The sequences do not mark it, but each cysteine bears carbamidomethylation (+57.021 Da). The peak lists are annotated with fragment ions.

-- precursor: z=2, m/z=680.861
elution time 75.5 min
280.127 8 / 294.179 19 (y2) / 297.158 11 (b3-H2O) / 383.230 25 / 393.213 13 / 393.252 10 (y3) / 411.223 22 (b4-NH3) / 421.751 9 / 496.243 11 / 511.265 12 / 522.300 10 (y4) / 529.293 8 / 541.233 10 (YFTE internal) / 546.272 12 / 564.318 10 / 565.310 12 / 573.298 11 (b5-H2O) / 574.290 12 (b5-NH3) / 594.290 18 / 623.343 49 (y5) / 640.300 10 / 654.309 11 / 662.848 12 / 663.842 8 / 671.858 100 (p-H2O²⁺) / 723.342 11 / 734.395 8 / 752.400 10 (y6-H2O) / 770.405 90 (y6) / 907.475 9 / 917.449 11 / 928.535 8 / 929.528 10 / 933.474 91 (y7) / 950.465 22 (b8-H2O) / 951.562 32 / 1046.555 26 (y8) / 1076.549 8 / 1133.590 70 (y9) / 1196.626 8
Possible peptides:
  QVSLYFTEVFK: 0.99
PTMs: none
Molecular formula: C66H97N13O18
Intensity explained: 66%
Order not shown by the fragments: Q1-V2, F10-K11

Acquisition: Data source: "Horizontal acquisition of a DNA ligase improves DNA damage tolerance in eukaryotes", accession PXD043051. Sample: Adineta vaga. Cleaved with trypsin. Note that the instrument was timsTOF Pro.